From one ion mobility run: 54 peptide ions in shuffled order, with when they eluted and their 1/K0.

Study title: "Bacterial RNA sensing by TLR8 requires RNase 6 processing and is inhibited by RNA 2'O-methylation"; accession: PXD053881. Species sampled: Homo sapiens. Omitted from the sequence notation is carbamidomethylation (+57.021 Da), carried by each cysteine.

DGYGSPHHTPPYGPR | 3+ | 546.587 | 13.4 min | 0.818
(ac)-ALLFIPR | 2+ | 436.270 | 82.1 min | 0.781
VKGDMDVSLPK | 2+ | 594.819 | 28.9 min | 0.921
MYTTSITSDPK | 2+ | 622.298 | 25.0 min | 0.948
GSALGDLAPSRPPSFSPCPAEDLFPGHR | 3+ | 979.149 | 75.3 min | 1.022
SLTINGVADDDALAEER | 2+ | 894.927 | 59.3 min | 1.082
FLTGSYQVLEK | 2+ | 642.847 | 54.9 min | 0.933
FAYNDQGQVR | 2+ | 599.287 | 20.1 min | 0.885
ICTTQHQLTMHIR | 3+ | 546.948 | 23.1 min | 0.823
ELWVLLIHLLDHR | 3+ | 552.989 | 92.3 min | 0.815
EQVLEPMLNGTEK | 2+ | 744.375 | 49.3 min | 1.010
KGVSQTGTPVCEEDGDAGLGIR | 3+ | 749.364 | 37.2 min | 0.890
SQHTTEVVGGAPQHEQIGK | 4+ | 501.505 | 13.0 min | 0.851
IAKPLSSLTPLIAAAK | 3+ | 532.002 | 68.9 min | 0.854
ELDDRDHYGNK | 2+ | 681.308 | 6.6 min | 0.950
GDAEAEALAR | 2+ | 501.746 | 15.5 min | 0.829
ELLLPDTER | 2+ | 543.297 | 46.4 min | 0.876
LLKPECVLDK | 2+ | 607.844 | 34.4 min | 0.935
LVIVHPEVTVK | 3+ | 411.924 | 40.9 min | 0.800
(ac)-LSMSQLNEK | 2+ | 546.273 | 36.8 min | 0.851
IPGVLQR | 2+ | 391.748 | 25.1 min | 0.756
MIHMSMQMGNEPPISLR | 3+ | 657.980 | 68.8 min | 0.849
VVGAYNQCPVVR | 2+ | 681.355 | 27.1 min | 0.958
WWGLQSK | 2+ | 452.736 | 49.9 min | 0.796
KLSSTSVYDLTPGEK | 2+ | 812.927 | 36.6 min | 1.036
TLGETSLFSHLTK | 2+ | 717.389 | 57.1 min | 1.044
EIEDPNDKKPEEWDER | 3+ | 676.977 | 23.1 min | 0.914
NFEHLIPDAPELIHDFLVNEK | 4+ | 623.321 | 90.0 min | 0.917
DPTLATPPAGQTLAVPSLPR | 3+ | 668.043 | 68.0 min | 0.940
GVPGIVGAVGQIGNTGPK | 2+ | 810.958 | 66.2 min | 1.160
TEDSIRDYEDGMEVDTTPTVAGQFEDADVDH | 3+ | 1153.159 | 72.3 min | 1.046
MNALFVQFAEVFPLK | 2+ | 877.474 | 93.8 min | 1.103
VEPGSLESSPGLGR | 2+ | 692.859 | 35.6 min | 0.961
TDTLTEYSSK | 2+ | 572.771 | 17.9 min | 0.872
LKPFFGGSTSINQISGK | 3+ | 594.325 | 57.4 min | 0.808
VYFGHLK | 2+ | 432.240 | 21.9 min | 0.774
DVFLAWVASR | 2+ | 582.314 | 83.2 min | 0.892
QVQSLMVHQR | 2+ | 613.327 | 13.7 min | 0.934
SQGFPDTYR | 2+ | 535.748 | 25.3 min | 0.850
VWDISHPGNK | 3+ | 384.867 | 23.0 min | 0.736
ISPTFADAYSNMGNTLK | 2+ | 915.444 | 68.9 min | 1.133
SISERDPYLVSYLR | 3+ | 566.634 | 59.4 min | 0.801
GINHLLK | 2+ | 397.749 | 12.4 min | 0.777
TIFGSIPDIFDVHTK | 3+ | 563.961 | 85.5 min | 0.856
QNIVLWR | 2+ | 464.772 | 50.6 min | 0.800
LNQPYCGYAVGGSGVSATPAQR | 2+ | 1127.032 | 46.3 min | 1.177
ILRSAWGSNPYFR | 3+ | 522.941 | 64.9 min | 0.804
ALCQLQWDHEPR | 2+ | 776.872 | 40.3 min | 1.063
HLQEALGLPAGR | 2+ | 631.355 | 33.4 min | 0.940
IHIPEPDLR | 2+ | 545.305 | 44.0 min | 0.880
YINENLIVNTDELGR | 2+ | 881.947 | 71.3 min | 1.080
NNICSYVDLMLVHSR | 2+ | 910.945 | 77.2 min | 1.181
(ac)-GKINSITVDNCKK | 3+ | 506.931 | 11.8 min | 0.802
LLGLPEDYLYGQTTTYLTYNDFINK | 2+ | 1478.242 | 90.6 min | 1.476